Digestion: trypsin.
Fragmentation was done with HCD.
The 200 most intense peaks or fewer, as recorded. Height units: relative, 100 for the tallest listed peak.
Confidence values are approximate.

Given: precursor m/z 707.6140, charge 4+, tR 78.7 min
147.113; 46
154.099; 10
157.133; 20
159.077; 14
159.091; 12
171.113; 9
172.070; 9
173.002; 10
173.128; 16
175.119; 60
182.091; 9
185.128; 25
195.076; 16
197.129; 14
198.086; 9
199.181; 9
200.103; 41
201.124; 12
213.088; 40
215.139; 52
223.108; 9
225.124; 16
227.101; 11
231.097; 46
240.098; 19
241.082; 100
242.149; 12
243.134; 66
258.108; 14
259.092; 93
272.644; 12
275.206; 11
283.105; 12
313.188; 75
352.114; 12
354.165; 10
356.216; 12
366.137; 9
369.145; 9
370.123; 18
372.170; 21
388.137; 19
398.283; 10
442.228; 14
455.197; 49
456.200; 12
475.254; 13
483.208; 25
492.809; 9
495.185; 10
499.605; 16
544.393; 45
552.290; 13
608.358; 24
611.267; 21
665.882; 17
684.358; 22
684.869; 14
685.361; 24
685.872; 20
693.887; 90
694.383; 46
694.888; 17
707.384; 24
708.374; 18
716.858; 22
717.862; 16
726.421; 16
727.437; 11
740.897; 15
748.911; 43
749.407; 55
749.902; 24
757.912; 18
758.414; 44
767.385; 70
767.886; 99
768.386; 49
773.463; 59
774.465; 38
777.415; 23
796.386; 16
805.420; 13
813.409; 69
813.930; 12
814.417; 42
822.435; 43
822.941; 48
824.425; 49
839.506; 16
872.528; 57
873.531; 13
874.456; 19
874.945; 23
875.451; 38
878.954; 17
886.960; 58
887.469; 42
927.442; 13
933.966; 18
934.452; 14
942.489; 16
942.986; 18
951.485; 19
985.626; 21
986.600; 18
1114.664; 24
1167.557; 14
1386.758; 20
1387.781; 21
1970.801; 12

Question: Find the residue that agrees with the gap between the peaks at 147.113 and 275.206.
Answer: A residue mass of 128.095, that of lysine (K), matches the observed gap of 128.093.

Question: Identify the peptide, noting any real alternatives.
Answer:
1) IAQLEEELEEEQGNTELVNDRLKK [very high]

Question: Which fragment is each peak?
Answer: 147.113: y1, 275.206: y2, 544.393: y4, 773.463: y6, 872.528: y7, 985.626: y8, 1114.664: y9, 608.358: y10 2+, 1386.758: y12, 693.887: y12 2+, 757.912: y13 2+, 822.435: y14 2+, 886.960: y15 2+, 951.485: y16 2+, 185.128: b2, 313.188: b3, 684.358: b6, 813.409: b7, 684.869: y12-H2O 2+, 748.911: y13-H2O 2+, 749.407: y13-NH3 2+, 813.930: y14-NH3 2+, 942.489: y16-H2O 2+, 796.386: b7-NH3, 1167.557: b10-NH3, 157.133: a2, 370.123: internal-EEE-H2O, 388.137: internal-EEE, 442.228: internal-AQLE, 694.383: y12 2+ isotope, 694.888: y12 2+ 2nd isotope, 774.465: y6 isotope, 814.417: b7 isotope, 822.941: y14 2+ isotope, 873.531: y7 isotope, 887.469: y15 2+ isotope, 942.986: y16-H2O 2+ isotope

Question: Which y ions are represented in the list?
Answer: y1, y2, y4, y6, y7, y8, y9, y10, y12, y13, y14, y15 and y16.